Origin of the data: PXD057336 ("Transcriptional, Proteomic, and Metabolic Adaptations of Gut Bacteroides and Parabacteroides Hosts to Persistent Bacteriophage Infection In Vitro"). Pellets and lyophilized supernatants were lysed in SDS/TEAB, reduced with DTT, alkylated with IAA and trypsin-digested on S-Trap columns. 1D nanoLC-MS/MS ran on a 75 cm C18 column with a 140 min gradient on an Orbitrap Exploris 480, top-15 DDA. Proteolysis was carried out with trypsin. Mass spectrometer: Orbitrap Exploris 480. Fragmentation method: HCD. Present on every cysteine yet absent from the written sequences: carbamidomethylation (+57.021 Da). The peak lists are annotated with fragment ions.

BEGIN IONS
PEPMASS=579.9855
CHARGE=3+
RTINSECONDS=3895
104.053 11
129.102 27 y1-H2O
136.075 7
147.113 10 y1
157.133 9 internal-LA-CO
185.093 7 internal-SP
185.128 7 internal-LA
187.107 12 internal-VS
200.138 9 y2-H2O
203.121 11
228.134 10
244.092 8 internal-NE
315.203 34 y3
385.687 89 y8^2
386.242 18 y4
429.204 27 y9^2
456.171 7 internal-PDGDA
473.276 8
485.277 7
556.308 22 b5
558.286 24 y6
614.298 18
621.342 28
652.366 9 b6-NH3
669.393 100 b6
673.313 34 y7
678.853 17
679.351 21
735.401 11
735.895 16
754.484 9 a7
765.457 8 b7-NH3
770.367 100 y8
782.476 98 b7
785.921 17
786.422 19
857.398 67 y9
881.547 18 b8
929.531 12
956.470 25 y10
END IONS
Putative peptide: KNELALIVSPDGDAPAK, 99%
Modified residues: none; Precursor mass error: +2.2 ppm; Share of listed intensity explained: 78%; Bonds covered: 10 of 16; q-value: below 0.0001; Neutral mass: 1736.935 Da